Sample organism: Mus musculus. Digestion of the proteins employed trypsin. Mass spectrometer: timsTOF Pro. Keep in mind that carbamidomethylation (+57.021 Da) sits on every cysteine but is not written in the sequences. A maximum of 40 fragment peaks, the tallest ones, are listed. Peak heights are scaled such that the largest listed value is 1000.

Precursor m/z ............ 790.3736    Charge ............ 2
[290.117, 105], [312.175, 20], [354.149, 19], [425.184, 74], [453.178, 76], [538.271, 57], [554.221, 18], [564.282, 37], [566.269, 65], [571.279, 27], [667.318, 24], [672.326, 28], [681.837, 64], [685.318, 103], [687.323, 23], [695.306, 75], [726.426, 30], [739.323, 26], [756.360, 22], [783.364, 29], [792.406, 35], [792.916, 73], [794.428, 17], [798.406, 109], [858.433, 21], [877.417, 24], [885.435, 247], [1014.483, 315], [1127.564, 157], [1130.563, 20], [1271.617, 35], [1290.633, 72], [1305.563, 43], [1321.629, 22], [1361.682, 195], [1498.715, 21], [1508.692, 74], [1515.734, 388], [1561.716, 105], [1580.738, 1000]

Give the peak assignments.
312.175 = y2+ +HR, 571.279 = y4+ +CV, 685.318 = y5+ +N, 798.406 = y6+ +I, 885.435 = y7+ +S, 1014.483 = y8+ +E, 1127.564 = y9+ +L, 564.282 = y9++, 1290.633 = y10+ +Y, 1361.682 = y11+ +A, 1508.692 = y12+ +M[+15.9949], 290.117 = b3+ +AM[+15.9949]A, 453.178 = b4+ +Y, 566.269 = b5+ +L, 695.306 = b6+ +E, 672.326 = y11-H2O++, 877.417 = b8-H2O+, 425.184 = a4+, 538.271 = a5+

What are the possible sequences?
1. AM[+15.9949]AYLESINCVHR: almost certain, 99%

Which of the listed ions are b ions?
b3, b4, b5 and b6.

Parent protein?
Protein-tyrosine kinase 2-beta (Ptk2b, Q9QVP9), residues 536 to 548.

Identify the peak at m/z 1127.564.
The signal at m/z 1127.564 is annotated y9+: the last 9 residues (LESINCVHR), charge 1+.

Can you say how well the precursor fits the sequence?
Compared with the calculated m/z (790.3714), the error amounts to +2.8 ppm.